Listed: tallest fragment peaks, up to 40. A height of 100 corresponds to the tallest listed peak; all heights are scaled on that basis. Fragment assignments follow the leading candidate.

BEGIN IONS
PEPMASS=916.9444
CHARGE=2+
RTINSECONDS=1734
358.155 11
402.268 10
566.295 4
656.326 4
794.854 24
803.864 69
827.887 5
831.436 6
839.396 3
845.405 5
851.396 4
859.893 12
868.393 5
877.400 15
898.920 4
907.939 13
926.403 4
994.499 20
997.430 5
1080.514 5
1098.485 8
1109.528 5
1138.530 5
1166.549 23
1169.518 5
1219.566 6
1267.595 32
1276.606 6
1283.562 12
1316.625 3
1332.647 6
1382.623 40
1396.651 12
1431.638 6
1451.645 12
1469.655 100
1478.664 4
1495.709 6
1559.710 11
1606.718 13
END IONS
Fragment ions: {"y7": 831.436, "y8 +Y": 994.499, "y9 +D": 1109.528, "y10 +G": 1166.549, "y11 +T": 1267.595, "y12 +D": 1382.623, "y13 +S": 1469.655, "y14 +H": 1606.718, "y14^2+": 803.864, "b5": 566.295, "b8 +TGD": 839.396, "b12": 1316.625, "b13 +D": 1431.638, "y13-18": 1451.645, "y14-18^2+": 794.854, "y15-18^2+": 851.396, "precursor-18^2+": 907.939}
Candidate peptides:
* LLHSDTGDYSQVDLNR (confidence 99%)
Calculated mass: 1831.8701 Da
Error: +2.3 ppm
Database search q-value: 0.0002
Species: Arabidopsis thaliana
Measured neutral mass: 1831.874 Da
Residues the ladder does not order: S10-V12, L14-R16

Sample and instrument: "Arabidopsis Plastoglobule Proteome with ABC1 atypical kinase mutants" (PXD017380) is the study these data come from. Origin (species): Arabidopsis thaliana. Sample conditions: strain: Col-0; time: 2.5 weeks growth; medium: soil, 16 hour photoperiod. Proteins were cut into peptides with trypsin. Acquisition was done on Q Exactive.